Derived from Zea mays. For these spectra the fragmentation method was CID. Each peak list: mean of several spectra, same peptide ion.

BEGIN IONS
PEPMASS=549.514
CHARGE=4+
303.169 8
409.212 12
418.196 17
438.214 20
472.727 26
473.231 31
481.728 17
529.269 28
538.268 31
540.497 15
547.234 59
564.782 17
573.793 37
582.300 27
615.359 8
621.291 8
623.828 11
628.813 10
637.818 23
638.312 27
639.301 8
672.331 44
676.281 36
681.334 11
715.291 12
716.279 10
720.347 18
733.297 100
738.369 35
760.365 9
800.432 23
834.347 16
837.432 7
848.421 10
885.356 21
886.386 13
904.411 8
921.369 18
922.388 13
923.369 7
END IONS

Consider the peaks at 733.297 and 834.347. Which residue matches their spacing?
Delta = 101.050; match: threonine (T) (residue mass 101.048).

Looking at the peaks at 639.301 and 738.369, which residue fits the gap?
Gap of 99.068 observed, consistent with residue mass 99.068 for valine (V).

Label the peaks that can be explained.
303.169,y2
418.196,y3
547.234,y4
676.281,y5
733.297,y6
834.347,y7
921.369,y8
922.388,y17^2
639.301,b6
738.369,b7
438.214,b8^2
481.728,b9^2
538.268,b10^2
573.793,b11^2
637.818,b12^2
681.334,b13^2
760.365,b15^2
715.291,y6-H2O
716.279,y6-NH3
621.291,b6-H2O
720.347,b7-H2O
472.727,b9-H2O^2
529.269,b10-H2O^2
564.782,b11-H2O^2
628.813,b12-H2O^2
672.331,b13-H2O^2
409.212,int(HSLA)
473.231,b9-H2O^2 isotope
638.312,b12^2 isotope

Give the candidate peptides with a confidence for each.
HTIESAVHSLAQSTGEEDQR [very high, 99%]